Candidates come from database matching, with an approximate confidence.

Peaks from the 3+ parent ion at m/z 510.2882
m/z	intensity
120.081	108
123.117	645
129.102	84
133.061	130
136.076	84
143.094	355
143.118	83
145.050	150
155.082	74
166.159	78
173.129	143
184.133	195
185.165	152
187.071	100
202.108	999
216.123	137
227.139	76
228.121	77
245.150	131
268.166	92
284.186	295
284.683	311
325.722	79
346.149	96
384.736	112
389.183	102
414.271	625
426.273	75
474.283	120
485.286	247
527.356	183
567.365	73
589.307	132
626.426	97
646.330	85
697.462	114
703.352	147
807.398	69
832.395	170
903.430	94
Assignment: RFGLN[Deamidated]GGEAVIPGLK 0.99
PTMs: deamidation on N5 | Theoretical neutral mass: 1527.8409 Da | Mass error: +1.2 ppm | Share of listed intensity explained: 29% | Cleavages seen: 8 of 14 | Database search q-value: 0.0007 | Organism: Ectocarpus siliculosus | Observed mass: 1527.843 Da | Residues the ladder does not order: R1-L4, P12-K15
Peak labels:
414.271  y4
527.356  y5
626.426  y6
697.462  y7
474.283  b4
589.307  b5
646.330  b6
703.352  b7
832.395  b8
903.430  b9
129.102  y1-18
268.166  int IPG
120.081  Imm-F

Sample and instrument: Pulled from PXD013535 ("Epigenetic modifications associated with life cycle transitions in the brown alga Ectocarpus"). organism=Ectocarpus siliculosus. Experimental condition: strain: Ec32; material: histones from isolated nuclei; extract: acid-extracted histones, SDS-PAGE gel band, protease digest. Enzyme used for proteolysis: trypsin. Tandem mass spectra were obtained on Q Exactive HF-X by means of HCD fragmentation.